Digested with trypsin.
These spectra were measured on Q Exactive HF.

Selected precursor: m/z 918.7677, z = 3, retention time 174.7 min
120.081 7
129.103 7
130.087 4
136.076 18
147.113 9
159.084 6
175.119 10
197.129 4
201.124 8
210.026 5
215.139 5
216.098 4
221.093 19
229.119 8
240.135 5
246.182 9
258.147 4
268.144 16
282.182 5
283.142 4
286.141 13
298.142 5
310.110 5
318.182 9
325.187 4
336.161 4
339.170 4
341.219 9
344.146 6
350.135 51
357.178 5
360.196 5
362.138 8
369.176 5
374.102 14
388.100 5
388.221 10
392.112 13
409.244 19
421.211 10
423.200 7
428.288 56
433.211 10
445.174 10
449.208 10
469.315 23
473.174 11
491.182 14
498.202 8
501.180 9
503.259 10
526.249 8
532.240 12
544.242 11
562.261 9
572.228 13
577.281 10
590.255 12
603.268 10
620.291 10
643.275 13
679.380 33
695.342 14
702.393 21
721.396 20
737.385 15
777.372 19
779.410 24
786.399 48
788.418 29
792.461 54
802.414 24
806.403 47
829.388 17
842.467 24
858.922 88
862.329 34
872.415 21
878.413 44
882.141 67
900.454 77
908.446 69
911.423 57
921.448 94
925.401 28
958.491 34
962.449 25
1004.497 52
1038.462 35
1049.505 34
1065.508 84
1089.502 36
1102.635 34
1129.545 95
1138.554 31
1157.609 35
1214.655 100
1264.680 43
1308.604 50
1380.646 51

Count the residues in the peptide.
It has 24 residues.

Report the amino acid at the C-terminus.
K = lysine.

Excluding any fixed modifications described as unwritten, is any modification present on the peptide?
Affirmative: oxidation on M7 and carbamidomethylation on C10.

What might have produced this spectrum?
YGEVEDM(+15.99)VVC(+57.02)DNIGDHIIGNVYVK (near certain, 99%)

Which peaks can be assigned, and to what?
| m/z | ion |
|---|---|
| 129.103 | y1-H2O |
| 130.087 | y1-NH3 |
| 136.076 | imm. Y |
| 147.113 | y1 |
| 221.093 | b2 |
| 246.182 | y2 |
| 286.141 | internal GEV |
| 344.146 | internal VED |
| 350.135 | b3 |
| 362.138 | internal DM(+15.99)V |
| 374.102 | internal EDM(+15.99)-H2O |
| 388.221 | y7-NH3²⁺ |
| 392.112 | internal EDM(+15.99) |
| 409.244 | y3 |
| 421.211 | a4 |
| 423.200 | internal IGDH |
| 449.208 | b4 |
| 491.182 | internal VEDM(+15.99) |
| 679.380 | y6 |
| 721.396 | y13²⁺ |
| 792.461 | y7 |
| 858.922 | y15²⁺ |
| 908.446 | y16²⁺ |
| 1214.655 | y11 |

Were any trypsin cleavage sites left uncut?
No missed sites.

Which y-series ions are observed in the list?
y1, y2, y3, y6, y7, y11, y13, y15 and y16.

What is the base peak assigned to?
mz=1214.655; ion=y11; description=the last 11 residues (GDHIIGNVYVK), charge 1+

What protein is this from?
Putative U2 snRNP auxiliary factor (BN1205_060320, B9PVY0, Toxoplasma gondii), residues 93 to 116.